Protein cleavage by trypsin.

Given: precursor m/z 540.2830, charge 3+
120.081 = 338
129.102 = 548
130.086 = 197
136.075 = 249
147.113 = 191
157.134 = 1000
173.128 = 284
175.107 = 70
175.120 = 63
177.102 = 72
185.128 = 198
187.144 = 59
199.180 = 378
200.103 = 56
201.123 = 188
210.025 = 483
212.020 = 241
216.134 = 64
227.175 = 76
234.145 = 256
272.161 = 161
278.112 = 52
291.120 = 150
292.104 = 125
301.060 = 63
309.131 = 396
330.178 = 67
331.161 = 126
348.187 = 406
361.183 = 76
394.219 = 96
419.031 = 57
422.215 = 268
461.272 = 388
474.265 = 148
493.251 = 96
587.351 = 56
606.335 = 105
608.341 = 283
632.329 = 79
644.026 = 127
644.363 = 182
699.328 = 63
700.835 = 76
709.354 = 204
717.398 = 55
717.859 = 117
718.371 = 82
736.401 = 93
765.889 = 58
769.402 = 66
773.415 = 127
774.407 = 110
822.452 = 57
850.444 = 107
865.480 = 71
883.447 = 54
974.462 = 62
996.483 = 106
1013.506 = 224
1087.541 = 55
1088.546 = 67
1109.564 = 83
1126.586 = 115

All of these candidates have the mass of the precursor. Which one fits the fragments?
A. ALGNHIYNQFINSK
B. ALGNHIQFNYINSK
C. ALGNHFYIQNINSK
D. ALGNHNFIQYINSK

Pick A, ALGNHIYNQFINSK.

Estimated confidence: 0.99
Matched peaks:
ion	m/z
a2	157.134
y1-H2O	129.102
y3	348.187
int. GNH	309.131
y4	461.272
imm(F)	120.081
y5	608.341
int. LGNH	422.215
y2	234.145
imm(Y)	136.075
y8	1013.506
y12-NH3 2+	709.354
b2	185.128
y1-NH3	130.086
y1	147.113
y3-NH3	331.161
y12 2+	717.859
y9	1126.586
y13 2+	774.407
y7	850.444
y8-NH3	996.483
b6	606.335
b5	493.251
y6	736.401
y9-NH3	1109.564
y10 2+	632.329
y3-H2O	330.178
b7	769.402
y2-H2O	216.134
y13-NH3 2+	765.889
b8	883.447
int. YN	278.112